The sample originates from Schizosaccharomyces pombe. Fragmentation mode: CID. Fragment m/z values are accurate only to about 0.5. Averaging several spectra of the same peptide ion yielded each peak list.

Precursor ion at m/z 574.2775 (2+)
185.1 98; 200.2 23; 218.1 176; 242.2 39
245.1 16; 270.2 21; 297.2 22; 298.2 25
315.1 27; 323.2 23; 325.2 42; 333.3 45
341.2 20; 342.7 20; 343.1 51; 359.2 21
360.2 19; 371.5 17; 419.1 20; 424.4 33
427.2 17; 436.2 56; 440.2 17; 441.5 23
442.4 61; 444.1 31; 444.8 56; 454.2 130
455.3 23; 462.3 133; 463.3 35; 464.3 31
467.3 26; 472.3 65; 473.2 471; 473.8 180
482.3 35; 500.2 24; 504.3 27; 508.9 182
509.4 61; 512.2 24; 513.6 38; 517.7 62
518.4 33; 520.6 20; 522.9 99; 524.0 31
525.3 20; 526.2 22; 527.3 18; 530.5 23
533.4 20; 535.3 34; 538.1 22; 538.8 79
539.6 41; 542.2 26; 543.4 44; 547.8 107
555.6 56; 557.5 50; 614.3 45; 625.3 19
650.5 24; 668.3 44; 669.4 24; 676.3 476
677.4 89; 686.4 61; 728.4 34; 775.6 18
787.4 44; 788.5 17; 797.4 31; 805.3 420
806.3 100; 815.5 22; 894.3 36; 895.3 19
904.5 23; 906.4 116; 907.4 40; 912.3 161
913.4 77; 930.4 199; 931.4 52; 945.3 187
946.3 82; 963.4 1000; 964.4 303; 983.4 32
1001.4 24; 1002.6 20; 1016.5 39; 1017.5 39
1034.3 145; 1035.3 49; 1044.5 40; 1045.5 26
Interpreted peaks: 185.1 b2, 218.1 y2, 242.2 b3, 325.2 b4-H2O, 333.3 y3, 343.1 b4, 454.2 b5-H2O, 455.3 b5-H2O isotope, 462.3 y4, 463.3 y4 isotope, 472.3 b5, 473.2 y9-H2O++, 508.9 y10-H2O++, 668.3 b7-H2O, 669.4 b7-H2O isotope, 676.3 y6, 677.4 y6 isotope, 686.4 b7, 797.4 b8-H2O, 805.3 y7, 806.3 y7 isotope, 815.5 b8, 906.4 y8, 907.4 y8 isotope, 912.3 b9-H2O, 913.4 b9-H2O isotope, 930.4 b9, 931.4 b9 isotope, 945.3 y9-H2O, 946.3 y9-H2O isotope, 963.4 y9, 964.4 y9 isotope, 983.4 b10-H2O, 1001.4 b10, 1016.5 y10-H2O, 1034.3 y10, 1035.3 y10 isotope
Possible sequences:
#1 LAGTEVDEDAK - firm, 99%
Modifications: none; Formula: C47H78N12O21; Protein: C-1-tetrahydrofolate synthase, cytoplasmic (SPBC839.16, Q8WZJ7); Residues whose order the peaks leave open: V6-D7